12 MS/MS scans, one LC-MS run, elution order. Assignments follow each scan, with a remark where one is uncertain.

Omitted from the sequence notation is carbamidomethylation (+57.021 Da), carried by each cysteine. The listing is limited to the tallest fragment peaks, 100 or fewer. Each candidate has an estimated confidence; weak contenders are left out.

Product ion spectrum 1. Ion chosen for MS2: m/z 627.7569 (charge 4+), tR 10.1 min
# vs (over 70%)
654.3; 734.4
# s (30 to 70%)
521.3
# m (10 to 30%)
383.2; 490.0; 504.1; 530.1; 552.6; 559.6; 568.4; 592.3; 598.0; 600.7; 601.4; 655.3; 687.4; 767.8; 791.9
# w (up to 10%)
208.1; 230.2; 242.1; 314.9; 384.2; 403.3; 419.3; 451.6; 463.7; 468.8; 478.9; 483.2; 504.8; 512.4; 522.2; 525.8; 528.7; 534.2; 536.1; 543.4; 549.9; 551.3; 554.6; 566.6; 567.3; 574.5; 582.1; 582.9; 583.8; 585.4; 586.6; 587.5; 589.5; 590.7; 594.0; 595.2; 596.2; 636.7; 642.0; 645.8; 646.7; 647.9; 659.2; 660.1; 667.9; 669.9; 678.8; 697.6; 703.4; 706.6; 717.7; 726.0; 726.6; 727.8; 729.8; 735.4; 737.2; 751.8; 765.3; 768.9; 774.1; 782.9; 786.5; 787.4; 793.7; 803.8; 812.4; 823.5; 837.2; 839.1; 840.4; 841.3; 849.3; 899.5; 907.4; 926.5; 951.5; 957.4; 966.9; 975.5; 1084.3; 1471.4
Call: RLLCN[-17.0265]GDNDCGDQSDEANCRR
Chance of being right: 45%
Next best: RLLCNGDN[-17.0265]DCGDQSDEANCRR, probability 25%; something else, probability 30%
Positional isomers that this scan does not fully resolve.
Ions assigned (first sequence):
ion	m/z
y9++	568.4
y11++	654.3
y12++	734.4
y12+++	490.0
y13++	791.9
y14++	849.3
b3+	383.2
b4+	543.4
b7+	812.4
b8+	926.5
b9++	521.3
b10++	601.4
b12++	687.4
b10-H2O++	592.3
b3+ iso1	384.2

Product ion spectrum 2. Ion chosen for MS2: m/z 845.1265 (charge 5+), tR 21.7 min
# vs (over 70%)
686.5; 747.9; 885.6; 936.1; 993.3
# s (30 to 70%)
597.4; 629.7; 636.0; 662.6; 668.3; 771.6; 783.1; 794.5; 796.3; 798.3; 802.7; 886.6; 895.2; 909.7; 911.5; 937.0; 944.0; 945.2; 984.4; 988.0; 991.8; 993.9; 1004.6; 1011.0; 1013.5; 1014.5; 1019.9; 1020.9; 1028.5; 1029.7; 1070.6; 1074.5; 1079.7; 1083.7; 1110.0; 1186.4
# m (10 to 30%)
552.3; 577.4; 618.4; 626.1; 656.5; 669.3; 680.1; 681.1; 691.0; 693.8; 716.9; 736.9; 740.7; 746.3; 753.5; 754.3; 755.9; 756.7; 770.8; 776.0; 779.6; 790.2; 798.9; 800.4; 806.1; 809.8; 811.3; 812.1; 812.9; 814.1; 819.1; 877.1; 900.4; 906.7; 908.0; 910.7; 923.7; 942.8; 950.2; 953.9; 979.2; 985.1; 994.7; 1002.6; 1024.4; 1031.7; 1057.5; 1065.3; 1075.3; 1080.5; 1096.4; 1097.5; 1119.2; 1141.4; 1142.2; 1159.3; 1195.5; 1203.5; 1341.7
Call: TLDHDRCDQHTDCYSCTANTNDCHWCNDHCVPR isolated at M+1
Chance of being right: 80%
Next best: TLDHDRCDQHTDCYSCTAN[+0.9840]TNDCHWCNDHCVPR, probability 5%; something else, probability 15%
Ions assigned (first sequence):
ion	m/z
y5+	668.3
y8+	1057.5
y16++	1028.5
y18++	1159.3
b8+	1013.5
b9+	1141.4
b12++	747.9
b17++	1083.7
b18++	1119.2
b14++ or y21+++	909.7
b9+ iso1	1142.2

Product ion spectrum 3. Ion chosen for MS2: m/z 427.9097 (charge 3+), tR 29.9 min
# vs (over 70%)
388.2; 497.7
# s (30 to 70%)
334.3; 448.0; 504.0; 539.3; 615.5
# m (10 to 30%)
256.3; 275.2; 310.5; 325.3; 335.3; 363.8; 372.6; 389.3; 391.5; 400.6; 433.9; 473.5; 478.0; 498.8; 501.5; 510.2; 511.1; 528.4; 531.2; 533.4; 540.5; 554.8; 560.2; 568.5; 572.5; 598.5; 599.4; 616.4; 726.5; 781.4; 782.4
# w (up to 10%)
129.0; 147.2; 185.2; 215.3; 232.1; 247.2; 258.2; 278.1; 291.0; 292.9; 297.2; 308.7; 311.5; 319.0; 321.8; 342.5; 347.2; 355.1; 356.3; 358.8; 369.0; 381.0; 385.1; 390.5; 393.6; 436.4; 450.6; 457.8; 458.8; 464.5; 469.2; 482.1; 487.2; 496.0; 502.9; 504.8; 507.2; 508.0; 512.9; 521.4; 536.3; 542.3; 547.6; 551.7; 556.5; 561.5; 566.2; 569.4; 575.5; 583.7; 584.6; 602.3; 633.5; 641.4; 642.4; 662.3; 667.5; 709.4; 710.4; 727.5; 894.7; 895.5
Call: EKGE[-18.0106]IQNILQK
Chance of being right: 70%
Next best: E[-18.0106]KGEIQNILQK, probability 15%; something else, probability 15%
Positional isomers that this scan does not fully resolve.
Ions assigned (first sequence):
ion	m/z
y1+	147.2
y2+	275.2
y3+	388.2
y4+	501.5
y5+	615.5
y9++	512.9
b5+	539.3
b6+	667.5
b6++	334.3
b7+	781.4
b7++	391.5
b8++	448.0
b3-H2O+	297.2
b6-H2O++	325.3
b9++ or y9-H2O++	504.0
y3+ iso1	389.3
y5+ iso1	616.4
b7+ iso1	782.4

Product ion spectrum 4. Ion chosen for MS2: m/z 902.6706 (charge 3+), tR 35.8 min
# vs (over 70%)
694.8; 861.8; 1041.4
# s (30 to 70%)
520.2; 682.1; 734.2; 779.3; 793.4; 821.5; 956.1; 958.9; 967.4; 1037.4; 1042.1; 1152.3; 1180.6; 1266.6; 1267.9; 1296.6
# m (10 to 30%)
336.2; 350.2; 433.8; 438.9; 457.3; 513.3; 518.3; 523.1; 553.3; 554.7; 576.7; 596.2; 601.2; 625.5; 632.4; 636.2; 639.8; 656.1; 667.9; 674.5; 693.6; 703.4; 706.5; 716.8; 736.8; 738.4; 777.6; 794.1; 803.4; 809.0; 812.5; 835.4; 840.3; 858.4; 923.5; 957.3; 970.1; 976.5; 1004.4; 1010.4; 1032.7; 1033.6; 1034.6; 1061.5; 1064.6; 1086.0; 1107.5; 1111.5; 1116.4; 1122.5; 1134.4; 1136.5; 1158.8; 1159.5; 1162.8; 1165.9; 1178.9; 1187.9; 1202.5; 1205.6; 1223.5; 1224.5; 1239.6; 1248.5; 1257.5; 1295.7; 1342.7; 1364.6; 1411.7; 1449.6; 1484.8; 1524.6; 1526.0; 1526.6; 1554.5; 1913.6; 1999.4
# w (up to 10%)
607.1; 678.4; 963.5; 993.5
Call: HLVCN[-17.0265]GDQDCLDGSDEDDCEDVR
Chance of being right: 60%
Next best: HLVCNGDQ[-17.0265]DCLDGSDEDDCEDVR, probability 10%; something else, probability 30%
Positional isomers that this scan does not fully resolve.
Ions assigned (first sequence):
ion	m/z
y4+	518.3
y5+	678.4
y6+	793.4
y8+	1037.4
y9+	1152.3
y9++	576.7
y10+	1239.6
y11+	1296.6
y12+	1411.7
y12++	706.5
y13+	1524.6
y20++	1178.9
b3+	350.2
b7+	779.3
b11+	1295.7
b13++	734.2
b14+	1554.5
b15++	835.4
b17+	1913.6
b20++	1159.5
b22++	1266.6
y9-H2O+	1134.4
b9-H2O+	1004.4
b13-H2O+	1449.6
b19-H2O++	1086.0

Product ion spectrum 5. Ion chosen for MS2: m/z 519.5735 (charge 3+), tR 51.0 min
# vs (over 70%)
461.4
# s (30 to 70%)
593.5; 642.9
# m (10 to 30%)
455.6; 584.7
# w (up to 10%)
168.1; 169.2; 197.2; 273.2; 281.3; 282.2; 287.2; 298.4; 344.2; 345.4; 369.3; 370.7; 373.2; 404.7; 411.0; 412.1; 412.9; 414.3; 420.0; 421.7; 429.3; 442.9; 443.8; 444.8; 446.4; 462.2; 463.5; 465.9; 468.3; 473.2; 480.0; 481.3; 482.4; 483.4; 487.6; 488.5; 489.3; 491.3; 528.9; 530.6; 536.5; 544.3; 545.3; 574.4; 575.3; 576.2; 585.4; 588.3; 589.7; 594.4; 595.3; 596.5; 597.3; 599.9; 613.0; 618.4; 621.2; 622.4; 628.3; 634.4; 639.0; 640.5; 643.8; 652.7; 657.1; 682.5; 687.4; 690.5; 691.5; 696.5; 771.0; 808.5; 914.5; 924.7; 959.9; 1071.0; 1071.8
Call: [+27.9949]-FPVEMTHNHNFR
Chance of being right: 75%
Next best: something else, probability 25%
Ions assigned:
ion	m/z
y5+	687.4
y7++	463.5
y8++	528.9
y9++	593.5
y10++	642.9
y11++	691.5
y11+++	461.4
b2+	273.2
b10++	618.4
y9-H2O++ or y9-NH3++	584.7

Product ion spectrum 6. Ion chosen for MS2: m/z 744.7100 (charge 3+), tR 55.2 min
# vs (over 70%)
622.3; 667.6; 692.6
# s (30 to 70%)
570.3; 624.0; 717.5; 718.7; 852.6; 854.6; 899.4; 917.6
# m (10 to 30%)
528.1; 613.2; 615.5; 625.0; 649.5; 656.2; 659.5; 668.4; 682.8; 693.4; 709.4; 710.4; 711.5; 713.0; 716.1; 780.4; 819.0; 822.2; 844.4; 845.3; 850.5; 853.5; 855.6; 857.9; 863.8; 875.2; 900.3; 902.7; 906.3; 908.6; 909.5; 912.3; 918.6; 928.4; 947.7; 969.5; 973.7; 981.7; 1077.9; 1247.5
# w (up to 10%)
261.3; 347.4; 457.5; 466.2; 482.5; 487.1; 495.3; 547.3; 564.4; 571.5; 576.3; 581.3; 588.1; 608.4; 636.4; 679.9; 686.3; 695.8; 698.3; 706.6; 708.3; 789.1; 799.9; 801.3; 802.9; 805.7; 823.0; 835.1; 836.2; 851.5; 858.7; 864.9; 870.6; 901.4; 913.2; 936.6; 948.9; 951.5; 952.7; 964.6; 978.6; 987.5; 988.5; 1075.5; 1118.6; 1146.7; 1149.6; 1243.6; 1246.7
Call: [+27.9949]-ELKEQQDSPGNKDFLQSLK
Chance of being right: 80%
Next best: something else, probability 20%
Ions assigned:
ion	m/z
y3+	347.4
y7+	850.5
y8+	978.6
y10+	1149.6
y11+	1246.7
y11++	624.0
y12++	667.6
y14++	789.1
y15++	852.6
y16++	917.6
y17++	981.7
y18+++	692.6
b4+	528.1
b5+	656.2
b7+	899.4
y6-H2O+	717.5
b15-H2O++	870.6
y5-H2O+ or b10++	570.3
y7+ iso1	851.5
b7+ iso1	900.3

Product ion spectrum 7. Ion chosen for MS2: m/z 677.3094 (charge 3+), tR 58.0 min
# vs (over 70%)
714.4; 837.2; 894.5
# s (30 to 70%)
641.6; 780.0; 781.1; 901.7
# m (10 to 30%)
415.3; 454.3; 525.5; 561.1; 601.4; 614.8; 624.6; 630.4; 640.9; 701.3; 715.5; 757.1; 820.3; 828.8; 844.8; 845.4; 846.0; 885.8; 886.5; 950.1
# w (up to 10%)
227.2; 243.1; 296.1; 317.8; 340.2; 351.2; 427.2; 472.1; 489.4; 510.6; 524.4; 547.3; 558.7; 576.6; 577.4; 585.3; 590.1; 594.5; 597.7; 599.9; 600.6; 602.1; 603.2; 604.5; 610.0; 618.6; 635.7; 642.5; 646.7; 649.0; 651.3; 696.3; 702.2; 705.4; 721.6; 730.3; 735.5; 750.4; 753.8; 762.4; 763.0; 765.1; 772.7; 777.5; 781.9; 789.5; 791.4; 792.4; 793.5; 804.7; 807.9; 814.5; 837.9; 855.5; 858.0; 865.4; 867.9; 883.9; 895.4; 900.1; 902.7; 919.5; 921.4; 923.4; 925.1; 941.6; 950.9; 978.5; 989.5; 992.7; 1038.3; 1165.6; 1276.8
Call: [+27.9949]-ITDNMFCAGYKPDEGKR
Chance of being right: 85%
Next best: something else, probability 15%
Intensity explained: 44%
Ions assigned:
ion	m/z
y4+	489.4
y6+	701.3
y7++	415.3
y9++	525.5
y10++	561.1
y11++	640.9
y12++	714.4
y13++	780.0
y14++	837.2
y15++	894.5
y16+++	630.4
b2+	243.1
b4+	472.1
b5+	603.2
b6+	750.4
b9+	1038.3
b10++	601.4
b3-H2O+	340.2
b4-H2O+	454.3
y6+ iso1	702.2

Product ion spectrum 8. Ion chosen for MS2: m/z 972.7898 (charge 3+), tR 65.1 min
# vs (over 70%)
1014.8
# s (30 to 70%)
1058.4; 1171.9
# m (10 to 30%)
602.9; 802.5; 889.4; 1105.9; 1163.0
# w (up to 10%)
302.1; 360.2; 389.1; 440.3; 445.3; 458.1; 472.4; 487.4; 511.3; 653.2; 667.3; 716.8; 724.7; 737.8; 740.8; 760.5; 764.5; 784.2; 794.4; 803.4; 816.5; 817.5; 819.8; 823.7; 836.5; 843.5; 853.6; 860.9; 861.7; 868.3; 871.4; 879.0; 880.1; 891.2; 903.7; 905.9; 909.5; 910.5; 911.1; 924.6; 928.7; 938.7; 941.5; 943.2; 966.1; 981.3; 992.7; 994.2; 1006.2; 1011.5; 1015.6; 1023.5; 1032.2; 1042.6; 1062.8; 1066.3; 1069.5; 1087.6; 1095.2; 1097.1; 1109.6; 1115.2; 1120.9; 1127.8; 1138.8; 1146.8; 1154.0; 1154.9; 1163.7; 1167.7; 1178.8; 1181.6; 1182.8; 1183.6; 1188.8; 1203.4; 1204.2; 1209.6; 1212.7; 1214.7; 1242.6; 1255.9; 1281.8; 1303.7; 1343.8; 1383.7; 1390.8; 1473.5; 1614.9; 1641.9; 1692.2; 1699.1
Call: [+27.9949]-SEGSSVNLSPPLEQCVPDRGQQYQGR
Chance of being right: 40%
Next best: something else, probability 60%
Ions assigned:
ion	m/z
y7+	836.5
y8+	992.7
y10++	602.9
y11+	1303.7
y14++	860.9
y16++	966.1
y17++	1014.8
y18++	1058.4
y20++	1171.9
b3+	302.1
b4+	389.1
b8+	802.5
b9+	889.4
b20++	1069.5
b9-H2O+	871.4
y19-H2O++ or y19-NH3++	1105.9
y20-NH3++ or y20-H2O++	1163.0
b8+ iso1	803.4

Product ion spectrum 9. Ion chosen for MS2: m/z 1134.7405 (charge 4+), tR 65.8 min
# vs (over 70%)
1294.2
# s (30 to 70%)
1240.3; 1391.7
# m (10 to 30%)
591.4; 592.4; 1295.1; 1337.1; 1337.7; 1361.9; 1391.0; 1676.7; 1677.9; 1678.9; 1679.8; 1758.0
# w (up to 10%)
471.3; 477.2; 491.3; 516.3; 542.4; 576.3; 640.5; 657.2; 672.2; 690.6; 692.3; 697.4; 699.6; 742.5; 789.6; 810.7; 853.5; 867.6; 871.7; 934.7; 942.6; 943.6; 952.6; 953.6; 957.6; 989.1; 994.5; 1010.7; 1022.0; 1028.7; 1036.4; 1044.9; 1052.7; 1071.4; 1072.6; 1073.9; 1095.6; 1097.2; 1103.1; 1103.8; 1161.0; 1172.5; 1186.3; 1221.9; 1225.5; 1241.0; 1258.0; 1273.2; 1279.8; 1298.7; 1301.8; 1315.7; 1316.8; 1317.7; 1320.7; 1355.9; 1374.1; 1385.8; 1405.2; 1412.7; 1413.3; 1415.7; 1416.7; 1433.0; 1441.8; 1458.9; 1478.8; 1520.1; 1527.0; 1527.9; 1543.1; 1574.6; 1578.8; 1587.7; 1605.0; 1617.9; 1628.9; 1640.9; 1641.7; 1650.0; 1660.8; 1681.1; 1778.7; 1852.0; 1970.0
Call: AAYCACRSGFHTVPGQPGCQDIN[+0.9840]ECLRFGTCSQLCNNTK
Chance of being right: 15%
Next best: AAYCACRSGFHTVPGQPGCQDINECLRFGTCSQLCN[+0.9840]NTK, probability 10%; AAYCACRSGFHTVPGQPGCQDINECLRFGTCSQLCNN[+0.9840]TK, probability 10%; something else, probability 65%
Ions assigned (first sequence):
ion	m/z
y10+	1225.5
b7+	853.5
b14+	1578.8
b20++	1103.8
b21++	1161.0
y16-H2O+	1970.0

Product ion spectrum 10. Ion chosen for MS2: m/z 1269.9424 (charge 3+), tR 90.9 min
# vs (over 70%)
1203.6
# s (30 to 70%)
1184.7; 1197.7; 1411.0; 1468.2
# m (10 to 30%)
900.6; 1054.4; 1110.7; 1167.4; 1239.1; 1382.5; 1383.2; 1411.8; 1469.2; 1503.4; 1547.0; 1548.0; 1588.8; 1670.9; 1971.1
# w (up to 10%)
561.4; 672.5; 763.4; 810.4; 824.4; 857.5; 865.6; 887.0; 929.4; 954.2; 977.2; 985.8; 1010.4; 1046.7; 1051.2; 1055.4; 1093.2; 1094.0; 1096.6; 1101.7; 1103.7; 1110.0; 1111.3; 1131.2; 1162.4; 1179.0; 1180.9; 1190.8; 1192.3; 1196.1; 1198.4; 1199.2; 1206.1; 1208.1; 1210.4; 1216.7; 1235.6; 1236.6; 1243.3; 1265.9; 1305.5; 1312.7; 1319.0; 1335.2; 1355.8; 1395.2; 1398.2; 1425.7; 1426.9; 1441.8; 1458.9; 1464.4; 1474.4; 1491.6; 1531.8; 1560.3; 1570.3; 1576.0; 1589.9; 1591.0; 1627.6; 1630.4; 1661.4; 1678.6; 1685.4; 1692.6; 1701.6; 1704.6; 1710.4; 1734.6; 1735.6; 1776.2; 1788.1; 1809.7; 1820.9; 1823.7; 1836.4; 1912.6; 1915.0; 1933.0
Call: SLGPNSCSANGPGLYLIHGPNLYCYS[+27.9949]DVEKLNAAK
Chance of being right: 30%
Next best: SLGPNSCSANGPGLYLIHGPNLYCYSDVEK[+27.9949]LNAAK, probability 30%; SLGPNSCSANGPGLYLIHGPNLYCYSDVEKLNAAK[+27.9949], probability 5%; something else, probability 35%
Positional isomers that this scan does not fully resolve.
Ions assigned (first sequence):
ion	m/z
y12+	1425.7
y20++	1167.4
y24++	1382.5
y27++	1503.4
y28++	1547.0
y33+++	1203.6
b14+	1312.7
b23++	1192.3
b33+++	1197.7
y18++ or b21++	1054.4
y19++ or b22++	1110.7
y25++ or b26++	1411.0
y13+ or b16+	1588.8
y12+ iso1	1426.9

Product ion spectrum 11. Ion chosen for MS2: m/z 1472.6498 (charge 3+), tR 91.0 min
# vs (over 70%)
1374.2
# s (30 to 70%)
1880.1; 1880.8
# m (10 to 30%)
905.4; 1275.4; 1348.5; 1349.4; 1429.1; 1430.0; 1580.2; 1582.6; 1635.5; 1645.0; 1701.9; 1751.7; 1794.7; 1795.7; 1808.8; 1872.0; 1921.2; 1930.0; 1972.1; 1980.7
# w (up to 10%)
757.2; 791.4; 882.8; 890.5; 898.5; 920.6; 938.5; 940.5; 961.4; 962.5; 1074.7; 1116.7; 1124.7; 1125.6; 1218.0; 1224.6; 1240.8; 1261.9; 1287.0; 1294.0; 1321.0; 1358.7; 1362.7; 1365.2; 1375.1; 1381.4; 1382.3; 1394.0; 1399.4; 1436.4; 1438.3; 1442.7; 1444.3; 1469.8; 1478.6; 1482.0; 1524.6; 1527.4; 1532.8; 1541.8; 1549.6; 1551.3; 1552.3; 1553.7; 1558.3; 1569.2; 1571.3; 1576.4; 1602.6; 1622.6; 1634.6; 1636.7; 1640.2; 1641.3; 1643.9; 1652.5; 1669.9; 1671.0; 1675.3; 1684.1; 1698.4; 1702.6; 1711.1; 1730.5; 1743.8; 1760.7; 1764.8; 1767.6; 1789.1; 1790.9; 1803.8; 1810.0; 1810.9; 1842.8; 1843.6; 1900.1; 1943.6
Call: unidentified

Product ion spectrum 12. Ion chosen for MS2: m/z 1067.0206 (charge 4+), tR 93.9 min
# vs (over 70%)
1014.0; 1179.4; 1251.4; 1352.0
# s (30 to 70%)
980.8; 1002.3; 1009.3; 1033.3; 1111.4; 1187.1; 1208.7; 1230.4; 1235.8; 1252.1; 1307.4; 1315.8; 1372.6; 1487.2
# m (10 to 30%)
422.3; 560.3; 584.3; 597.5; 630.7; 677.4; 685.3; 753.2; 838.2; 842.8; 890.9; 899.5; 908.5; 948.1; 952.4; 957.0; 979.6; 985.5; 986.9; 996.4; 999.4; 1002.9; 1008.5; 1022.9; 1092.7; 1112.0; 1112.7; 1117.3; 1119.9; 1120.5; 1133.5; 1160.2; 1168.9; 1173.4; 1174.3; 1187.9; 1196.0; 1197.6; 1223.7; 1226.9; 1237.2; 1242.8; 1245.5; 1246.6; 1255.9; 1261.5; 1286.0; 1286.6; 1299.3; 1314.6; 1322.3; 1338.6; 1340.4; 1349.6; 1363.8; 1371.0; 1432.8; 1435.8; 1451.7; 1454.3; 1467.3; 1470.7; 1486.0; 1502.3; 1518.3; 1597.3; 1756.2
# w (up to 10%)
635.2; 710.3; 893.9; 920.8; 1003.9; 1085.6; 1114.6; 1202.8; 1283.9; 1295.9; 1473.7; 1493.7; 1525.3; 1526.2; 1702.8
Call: VLSNVESGFSLKPCALSEIGCHM[+15.9949]NIFQHLAFSDVDVAR isolated at M+1
Chance of being right: 85%
Next best: something else, probability 15%
Intensity explained: 21%
Ions assigned:
ion	m/z
y8+	908.5
y9+	979.6
y10+	1092.7
y19++	1117.3
y26++	1502.3
y29+++	1111.4
y31+++	1179.4
y32+++	1208.7
y33+++	1251.4
b11+	1133.5
b12+	1261.5
b16+	1702.8
b27++	1518.3
b35+++	1307.4

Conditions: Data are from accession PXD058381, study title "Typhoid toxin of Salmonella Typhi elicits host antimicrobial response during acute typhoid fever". Sample species: Homo sapiens. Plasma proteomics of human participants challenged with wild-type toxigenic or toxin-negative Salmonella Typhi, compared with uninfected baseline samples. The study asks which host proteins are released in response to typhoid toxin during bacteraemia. Experimental condition: material: blood plasma, immunodepleted of 14 abundant proteins. enzyme=trypsin. Acquisition details: instrument LTQ Orbitrap Elite, fragmentation CID. Fragment tolerance: 0.5 m/z.